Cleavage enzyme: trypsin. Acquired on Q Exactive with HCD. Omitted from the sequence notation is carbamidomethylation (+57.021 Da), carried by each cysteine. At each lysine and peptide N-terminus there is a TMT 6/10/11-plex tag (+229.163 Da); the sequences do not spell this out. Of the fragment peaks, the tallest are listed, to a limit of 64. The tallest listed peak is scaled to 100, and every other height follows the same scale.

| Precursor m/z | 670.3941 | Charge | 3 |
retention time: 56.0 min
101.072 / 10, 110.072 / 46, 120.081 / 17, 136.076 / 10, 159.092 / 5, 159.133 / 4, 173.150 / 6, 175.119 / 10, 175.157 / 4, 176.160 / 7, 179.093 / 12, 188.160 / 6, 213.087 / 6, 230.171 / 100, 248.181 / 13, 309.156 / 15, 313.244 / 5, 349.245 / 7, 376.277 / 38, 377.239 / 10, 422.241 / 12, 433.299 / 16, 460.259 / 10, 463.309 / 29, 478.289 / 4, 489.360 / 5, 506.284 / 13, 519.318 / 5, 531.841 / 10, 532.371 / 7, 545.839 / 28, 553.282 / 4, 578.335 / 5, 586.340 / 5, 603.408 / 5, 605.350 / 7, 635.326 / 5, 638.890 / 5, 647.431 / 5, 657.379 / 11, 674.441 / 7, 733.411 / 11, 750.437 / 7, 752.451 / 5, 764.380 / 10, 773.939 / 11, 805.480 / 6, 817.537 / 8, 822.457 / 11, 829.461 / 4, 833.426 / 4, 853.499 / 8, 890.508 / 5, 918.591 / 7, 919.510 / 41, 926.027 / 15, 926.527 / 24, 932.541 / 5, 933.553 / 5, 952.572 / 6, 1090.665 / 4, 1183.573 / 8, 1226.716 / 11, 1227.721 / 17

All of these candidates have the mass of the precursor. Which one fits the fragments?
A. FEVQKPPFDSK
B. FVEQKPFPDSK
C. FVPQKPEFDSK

Answer: A, FEVQKPPFDSK.

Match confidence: firm, 99%
Annotation: Imm-Q 101.072, Imm-F 120.081, intact tag 230.171, a(1) 349.245, y(1) 376.277, b(1) 377.239, y(6)(2+) 460.259, y(2) 463.309, a(2) 478.289, b(2) 506.284, b(5)(2+) 545.839, y(3) 578.335, b(3) 605.350, y(7)(2+) 638.890, b(4) 733.411, y(9)(2+) 752.451, b(9)(2+) 773.939, y(5) 822.457, y(6) 919.510, b(5) 1090.665